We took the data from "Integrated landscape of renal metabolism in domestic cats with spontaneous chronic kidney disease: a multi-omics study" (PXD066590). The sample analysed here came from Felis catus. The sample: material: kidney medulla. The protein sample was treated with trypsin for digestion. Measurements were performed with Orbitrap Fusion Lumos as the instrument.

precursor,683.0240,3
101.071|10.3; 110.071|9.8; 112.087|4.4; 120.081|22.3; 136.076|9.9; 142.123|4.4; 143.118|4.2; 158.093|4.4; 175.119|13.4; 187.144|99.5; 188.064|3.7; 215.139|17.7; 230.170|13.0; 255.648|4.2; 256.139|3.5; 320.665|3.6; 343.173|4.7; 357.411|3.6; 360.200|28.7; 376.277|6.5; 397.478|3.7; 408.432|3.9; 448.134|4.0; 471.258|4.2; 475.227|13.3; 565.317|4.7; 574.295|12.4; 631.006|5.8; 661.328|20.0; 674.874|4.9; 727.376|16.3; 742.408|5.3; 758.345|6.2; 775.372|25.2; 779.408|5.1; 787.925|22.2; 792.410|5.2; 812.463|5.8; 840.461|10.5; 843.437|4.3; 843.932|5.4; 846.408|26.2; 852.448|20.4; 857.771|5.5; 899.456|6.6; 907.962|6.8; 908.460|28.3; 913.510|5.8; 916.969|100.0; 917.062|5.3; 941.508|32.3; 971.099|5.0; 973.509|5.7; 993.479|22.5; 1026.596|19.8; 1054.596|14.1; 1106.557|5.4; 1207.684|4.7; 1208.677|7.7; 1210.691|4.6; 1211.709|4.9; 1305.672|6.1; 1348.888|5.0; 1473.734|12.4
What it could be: {"TIEELRAQIFANSVDNAR": 0.99}
Elemental formula: C87H143N27O30 | Calculated monoisotopic mass: 2046.0494 Da | Explained intensity: 76% | Backbone bonds with an ion: 14 of 17 | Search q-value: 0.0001 | From protein: IF rod domain-containing protein (KRT18, A0ABI8AM73) | Neutral mass: 2046.050 Da | Stretches of unproven order: L5-R6, A7-Q8, N16-A17
Fragment assignments: imm. Q = 101.07, imm. R-NH3 = 112.09, imm. F = 120.08, y(1)-NH3 = 158.09, y(1) = 175.12, a(2) = 187.14, b(2) = 215.14, y(3)-NH3 = 343.17, y(3) = 360.20, b(8)^2 = 471.26, y(4) = 475.23, y(5) = 574.30, y(6) = 661.33, b(6) = 742.41, y(7)-NH3 = 758.35, y(7) = 775.37, y(14)-NH3^2 = 779.41, y(14)^2 = 787.93, y(15)-H2O^2 = 843.44, y(15)-NH3^2 = 843.93, y(8) = 846.41, y(15)^2 = 852.45, y(16)-H2O^2 = 907.96, y(16)-NH3^2 = 908.46, a(8) = 913.51, y(16)^2 = 916.97, b(8) = 941.51, y(17)^2 = 973.51, y(9) = 993.48, a(9) = 1026.60, b(9) = 1054.60, y(10) = 1106.56